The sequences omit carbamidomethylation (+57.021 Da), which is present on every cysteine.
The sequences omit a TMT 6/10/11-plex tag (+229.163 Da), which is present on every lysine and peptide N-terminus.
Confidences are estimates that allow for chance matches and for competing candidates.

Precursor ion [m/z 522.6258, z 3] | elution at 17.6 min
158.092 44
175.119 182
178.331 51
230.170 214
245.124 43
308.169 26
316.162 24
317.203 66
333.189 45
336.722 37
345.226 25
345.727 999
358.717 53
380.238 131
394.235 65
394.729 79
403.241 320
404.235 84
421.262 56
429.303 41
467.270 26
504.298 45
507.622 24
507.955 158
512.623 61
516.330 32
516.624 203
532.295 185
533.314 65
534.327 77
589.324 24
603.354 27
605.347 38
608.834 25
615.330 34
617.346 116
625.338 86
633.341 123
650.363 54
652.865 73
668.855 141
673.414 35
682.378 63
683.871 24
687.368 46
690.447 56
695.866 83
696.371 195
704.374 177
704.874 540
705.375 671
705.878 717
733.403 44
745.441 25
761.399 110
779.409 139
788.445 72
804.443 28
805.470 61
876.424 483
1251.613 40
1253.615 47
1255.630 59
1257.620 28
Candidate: SSQTQN(+0.98)KASR - 99%
Chemical formula: C58[13C]8H114N18[15N]2O23
Calculated mass: 1564.8575 Da
Mass error: -1.2 ppm
Residues the ladder does not order: none
Fragment assignments:
175.119 y1
333.189 y3
690.447 y4
345.727 y4^2
805.470 y5
403.241 y5^2
467.270 y6^2
625.338 y9^2
317.203 b1
404.235 b2
532.295 b3
633.341 b4
761.399 b5
876.424 b6
617.346 b7^2
652.865 b8^2
158.092 y1-NH3
245.124 y2-NH3
316.162 y3-NH3
673.414 y4-NH3
336.722 y4-H2O^2
788.445 y5-NH3
394.235 y5-H2O^2
394.729 y5-NH3^2
615.330 b4-H2O
608.834 b7-NH3^2
687.368 b9-H2O^2
504.298 a3
605.347 a4
733.403 a5
516.624 prec-H2O^3
429.303 int KA
230.170 intact tag

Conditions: Sample species: Homo sapiens. Conditions of this sample: material: cultured cells. Enzymatic digestion was performed using trypsin. The measurements used Orbitrap Fusion Lumos as the mass spectrometer and HCD for fragmentation.